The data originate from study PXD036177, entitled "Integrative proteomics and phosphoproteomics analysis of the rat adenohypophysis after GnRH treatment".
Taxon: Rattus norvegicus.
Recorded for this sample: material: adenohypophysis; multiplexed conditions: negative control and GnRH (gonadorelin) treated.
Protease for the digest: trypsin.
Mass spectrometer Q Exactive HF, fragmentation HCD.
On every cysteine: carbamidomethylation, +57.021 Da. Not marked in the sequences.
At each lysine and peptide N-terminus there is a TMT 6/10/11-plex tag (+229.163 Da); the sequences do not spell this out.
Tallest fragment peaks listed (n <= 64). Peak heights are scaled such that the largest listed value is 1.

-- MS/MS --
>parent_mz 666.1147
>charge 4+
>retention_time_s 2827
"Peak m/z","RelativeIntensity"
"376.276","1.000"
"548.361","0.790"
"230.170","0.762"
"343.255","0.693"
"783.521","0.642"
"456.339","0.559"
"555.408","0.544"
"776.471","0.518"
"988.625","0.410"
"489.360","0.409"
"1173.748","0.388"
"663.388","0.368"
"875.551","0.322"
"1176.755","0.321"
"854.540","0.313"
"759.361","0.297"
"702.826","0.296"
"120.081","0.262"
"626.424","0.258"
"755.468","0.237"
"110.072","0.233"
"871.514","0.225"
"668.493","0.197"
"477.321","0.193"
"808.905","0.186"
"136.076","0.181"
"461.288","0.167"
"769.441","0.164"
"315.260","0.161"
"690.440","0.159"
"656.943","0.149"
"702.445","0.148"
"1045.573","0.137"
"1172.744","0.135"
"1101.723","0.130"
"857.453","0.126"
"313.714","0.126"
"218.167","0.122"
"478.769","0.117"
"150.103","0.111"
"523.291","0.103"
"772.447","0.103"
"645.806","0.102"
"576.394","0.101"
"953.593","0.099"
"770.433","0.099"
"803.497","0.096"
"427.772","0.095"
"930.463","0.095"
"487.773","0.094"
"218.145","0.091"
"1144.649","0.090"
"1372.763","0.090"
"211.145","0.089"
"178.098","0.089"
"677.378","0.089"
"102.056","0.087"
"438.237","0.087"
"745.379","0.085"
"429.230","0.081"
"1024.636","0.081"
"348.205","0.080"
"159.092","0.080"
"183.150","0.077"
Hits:
  GREENISCDNLVLEINSLK | high, 99%
Formula: C107[13C]8H195N29[15N]2O38S; Calculated monoisotopic mass: 2660.4209 Da; Error: +3.3 ppm; Matched intensity: 24%; Backbone bonds with an ion: 9 of 18; Precursor neutral mass: 2660.430 Da; Order taken from the database: G1-E3, E4-D9, L13-I15
Ions assigned:
immonium E	102.056
cleaved tag	230.170
y1	376.276
y2	489.360
y3	576.394
b9 2+	645.806
y4	690.440
b10 2+	702.826
b11 2+	759.361
b12 2+	808.905
y16 2+	1045.573
Probably mixed in: LLVLDATK [z=2] - b2 456.339, y3 548.361, b3 555.408, y4 663.388, b4 668.493, y5 776.471, b5 783.521, y7 988.625